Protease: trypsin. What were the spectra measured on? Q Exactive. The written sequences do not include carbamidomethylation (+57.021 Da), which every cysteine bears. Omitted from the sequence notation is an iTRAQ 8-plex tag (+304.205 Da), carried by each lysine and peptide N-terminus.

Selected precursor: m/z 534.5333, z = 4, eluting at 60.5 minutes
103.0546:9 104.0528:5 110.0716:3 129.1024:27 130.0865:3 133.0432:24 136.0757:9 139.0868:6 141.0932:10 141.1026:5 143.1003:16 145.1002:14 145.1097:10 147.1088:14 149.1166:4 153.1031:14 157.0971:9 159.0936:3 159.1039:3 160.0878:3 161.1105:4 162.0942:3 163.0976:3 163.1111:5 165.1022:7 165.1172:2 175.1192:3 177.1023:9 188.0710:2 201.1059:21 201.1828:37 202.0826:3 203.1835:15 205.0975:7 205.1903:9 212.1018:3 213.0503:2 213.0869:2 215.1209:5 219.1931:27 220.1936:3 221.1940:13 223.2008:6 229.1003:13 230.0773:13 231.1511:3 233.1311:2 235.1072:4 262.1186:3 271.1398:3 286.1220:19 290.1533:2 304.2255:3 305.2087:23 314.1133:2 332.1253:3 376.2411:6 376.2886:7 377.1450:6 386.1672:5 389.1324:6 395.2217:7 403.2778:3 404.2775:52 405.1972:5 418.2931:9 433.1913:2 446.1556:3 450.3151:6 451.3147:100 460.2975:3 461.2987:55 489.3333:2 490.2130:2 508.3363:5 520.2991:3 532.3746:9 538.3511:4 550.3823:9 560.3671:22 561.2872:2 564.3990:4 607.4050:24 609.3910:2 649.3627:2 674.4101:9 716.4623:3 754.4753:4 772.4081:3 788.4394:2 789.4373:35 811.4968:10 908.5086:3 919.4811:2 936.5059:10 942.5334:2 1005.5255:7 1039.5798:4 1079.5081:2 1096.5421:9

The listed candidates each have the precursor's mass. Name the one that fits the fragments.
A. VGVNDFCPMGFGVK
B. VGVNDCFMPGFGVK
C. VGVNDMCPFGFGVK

The answer is VGVNDFCPMGFGVK, option A.

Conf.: near certain, 99%
Marked peaks: imm(M) at 104.0528 | imm(C(cam)) at 133.0432 | int. GFG at 262.1186 | int. GVN at 271.1398 | int. PMG at 286.1220 | whole tag at 305.2087 | a1 at 376.2886 | int. NDF at 377.1450 | int. GVND at 386.1672 | int. CPM at 389.1324 | b1 at 404.2775 | int. PMGF at 433.1913 | y1 at 451.3147 | b2 at 461.2987 | int. PMGFG at 490.2130 | y7²⁺ at 520.2991 | a3 at 532.3746 | y2 at 550.3823 | b3 at 560.3671 | y3 at 607.4050 | b4 at 674.4101 | y4 at 754.4753 | b5-NH3 at 772.4081 | b5 at 789.4373 | y5 at 811.4968 | a6 at 908.5086 | b6-NH3 at 919.4811 | b6 at 936.5059 | y6 at 942.5334 | y7 at 1039.5798 | b7-NH3 at 1079.5081 | b7 at 1096.5421